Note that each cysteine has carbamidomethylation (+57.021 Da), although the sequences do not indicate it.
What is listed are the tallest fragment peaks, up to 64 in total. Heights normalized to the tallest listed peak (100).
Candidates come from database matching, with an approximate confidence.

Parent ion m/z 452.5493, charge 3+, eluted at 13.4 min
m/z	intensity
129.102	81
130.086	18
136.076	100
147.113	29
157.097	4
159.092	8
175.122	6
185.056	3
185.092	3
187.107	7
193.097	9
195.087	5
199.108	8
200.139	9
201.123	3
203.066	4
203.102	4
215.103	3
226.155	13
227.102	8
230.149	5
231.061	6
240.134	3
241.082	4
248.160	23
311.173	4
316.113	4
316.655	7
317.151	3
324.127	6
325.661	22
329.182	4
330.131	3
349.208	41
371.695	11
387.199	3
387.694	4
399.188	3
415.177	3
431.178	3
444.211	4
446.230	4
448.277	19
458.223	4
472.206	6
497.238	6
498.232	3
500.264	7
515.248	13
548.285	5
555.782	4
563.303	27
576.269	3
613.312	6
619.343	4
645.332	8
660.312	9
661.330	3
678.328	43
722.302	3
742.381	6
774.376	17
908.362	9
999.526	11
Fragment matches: y1 at 147.113; y2 at 248.160; y3 at 349.208; y4 at 448.277; y5 at 563.303; y6 at 678.328; b2 at 200.139; b3 at 329.182; b4 at 458.223; b5 at 515.248; b8 at 908.362; y1-H2O at 129.102; y1-NH3 at 130.086; y2-H2O at 230.149; b3-H2O at 311.173; b5-H2O at 497.238; int(TT-H2O) at 185.092; int(DV-CO) at 187.107; int(VT) at 201.123; int(DD-CO) at 203.066; int(TT) at 203.102; int(DV) at 215.103; int(DD) at 231.061; int(EEG) at 316.113; int(DDV) at 330.131; int(DDVT) at 431.178; int(KEEG) at 444.211; Y immonium at 136.076
Assignment: AKEEGYDDVTTK
Reliability: high, 99%
Formula: C57H90N14O24
Calculated monoisotopic mass: 1354.6252 Da
Error: +0.6 ppm
Intensity explained: 67%
Cleavages seen: 10 of 11
Order not shown by the fragments: A1-K2

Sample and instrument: Digestion of the proteins employed trypsin. Run on Q Exactive HF, fragmented with HCD.